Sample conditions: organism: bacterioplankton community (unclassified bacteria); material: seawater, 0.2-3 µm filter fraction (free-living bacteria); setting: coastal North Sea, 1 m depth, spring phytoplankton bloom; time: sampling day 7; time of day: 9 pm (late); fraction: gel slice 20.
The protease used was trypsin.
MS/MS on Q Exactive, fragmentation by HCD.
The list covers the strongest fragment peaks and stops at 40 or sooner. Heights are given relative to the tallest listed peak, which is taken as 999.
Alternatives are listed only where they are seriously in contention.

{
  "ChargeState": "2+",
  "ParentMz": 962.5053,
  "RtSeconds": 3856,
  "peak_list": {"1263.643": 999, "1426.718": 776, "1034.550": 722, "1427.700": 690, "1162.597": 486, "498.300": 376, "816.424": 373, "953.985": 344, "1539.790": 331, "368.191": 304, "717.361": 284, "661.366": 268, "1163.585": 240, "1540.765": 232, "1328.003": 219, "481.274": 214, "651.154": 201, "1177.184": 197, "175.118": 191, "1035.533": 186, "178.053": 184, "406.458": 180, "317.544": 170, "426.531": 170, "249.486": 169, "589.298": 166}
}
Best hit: KAANLYTQAFVQNTQAR (high, 99%)
Molecular formula: C84H134N26O26 | Calculated mass: 1922.9963 Da | Bonds covered: 9 of 16 | Observed mass: 1922.996 Da | Stretches of unproven order: K1-N4, A9-F10, N13-A16
Fragment annotation: y1 = 175.118, b4-NH3 = 368.191, b5-NH3 = 481.274, b5 = 498.300, y5 = 589.298, b6 = 661.366, y6 = 717.361, y7 = 816.424, p-NH3 2+ = 953.985, y9 = 1034.550, y10 = 1162.597, y11 = 1263.643, y12 = 1426.718, y13 = 1539.790